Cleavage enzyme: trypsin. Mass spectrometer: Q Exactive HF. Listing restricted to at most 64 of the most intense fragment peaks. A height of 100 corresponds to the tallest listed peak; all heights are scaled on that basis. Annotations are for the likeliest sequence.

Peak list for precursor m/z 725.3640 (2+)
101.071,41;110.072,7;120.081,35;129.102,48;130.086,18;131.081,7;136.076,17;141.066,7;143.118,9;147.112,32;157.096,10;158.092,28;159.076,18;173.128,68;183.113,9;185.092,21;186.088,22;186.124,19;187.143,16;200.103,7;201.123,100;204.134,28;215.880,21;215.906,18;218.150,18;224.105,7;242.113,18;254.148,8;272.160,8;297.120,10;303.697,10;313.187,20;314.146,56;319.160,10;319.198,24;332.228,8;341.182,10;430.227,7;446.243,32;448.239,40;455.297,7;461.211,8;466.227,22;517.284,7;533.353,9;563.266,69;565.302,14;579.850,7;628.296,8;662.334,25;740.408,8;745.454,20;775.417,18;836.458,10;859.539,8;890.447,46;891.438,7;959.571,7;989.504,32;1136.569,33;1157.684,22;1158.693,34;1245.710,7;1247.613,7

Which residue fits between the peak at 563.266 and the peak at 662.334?
Here the gap is 99.068, a match for valine (V) with its residue mass of 99.068.

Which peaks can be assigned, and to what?
147.112 y1, 218.150 y2, 319.198 y3, 448.239 y4, 563.266 y5, 662.334 y6, 775.417 y7, 890.447 y8, 989.504 y9, 1136.569 y10, 186.088 b2, 314.146 b3, 461.211 b4, 129.102 y1-H2O, 130.086 y1-NH3, 201.123 y2-NH3, 430.227 y4-H2O, 1247.613 y11-NH3, 297.120 b3-NH3, 158.092 a2, 200.103 internal-AQ, 101.071 imm. Q, 120.081 imm. F

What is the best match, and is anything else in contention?
  NAQFVDLVN[Deamidated]ETAK	almost certain

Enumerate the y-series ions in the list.
y1, y2, y3, y4, y5, y6, y7, y8, y9 and y10.